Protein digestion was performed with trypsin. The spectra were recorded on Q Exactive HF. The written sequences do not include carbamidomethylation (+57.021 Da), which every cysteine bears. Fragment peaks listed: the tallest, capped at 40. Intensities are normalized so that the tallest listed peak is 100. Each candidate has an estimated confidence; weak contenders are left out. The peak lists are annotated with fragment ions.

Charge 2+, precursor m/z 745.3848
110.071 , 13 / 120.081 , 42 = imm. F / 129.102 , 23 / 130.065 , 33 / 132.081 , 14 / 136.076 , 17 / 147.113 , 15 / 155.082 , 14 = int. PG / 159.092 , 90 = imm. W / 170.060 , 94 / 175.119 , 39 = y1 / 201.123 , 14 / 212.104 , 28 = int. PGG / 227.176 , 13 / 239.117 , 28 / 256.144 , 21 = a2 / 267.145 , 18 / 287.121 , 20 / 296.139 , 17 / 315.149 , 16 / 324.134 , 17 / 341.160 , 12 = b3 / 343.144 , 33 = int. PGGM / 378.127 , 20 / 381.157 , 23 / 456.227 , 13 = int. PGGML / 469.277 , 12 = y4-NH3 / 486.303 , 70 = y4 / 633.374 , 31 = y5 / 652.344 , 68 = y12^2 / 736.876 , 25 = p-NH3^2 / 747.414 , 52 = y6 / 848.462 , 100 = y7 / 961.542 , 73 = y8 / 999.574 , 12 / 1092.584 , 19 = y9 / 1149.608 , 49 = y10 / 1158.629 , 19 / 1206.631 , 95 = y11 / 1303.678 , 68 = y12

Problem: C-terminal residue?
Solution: It is arginine (R).

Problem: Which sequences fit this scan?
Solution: WPGGMLTNFPTIR
Certainty: firm
Alternative assignments: none

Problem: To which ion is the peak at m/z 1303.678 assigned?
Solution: That peak, m/z 1303.678, is y12: the last 12 residues (PGGMLTNFPTIR), charge 1+.

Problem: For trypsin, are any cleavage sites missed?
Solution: Zero.

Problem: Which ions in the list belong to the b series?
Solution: b3.

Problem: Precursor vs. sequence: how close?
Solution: The computed m/z is 745.3847; the error is therefore +0.2 ppm.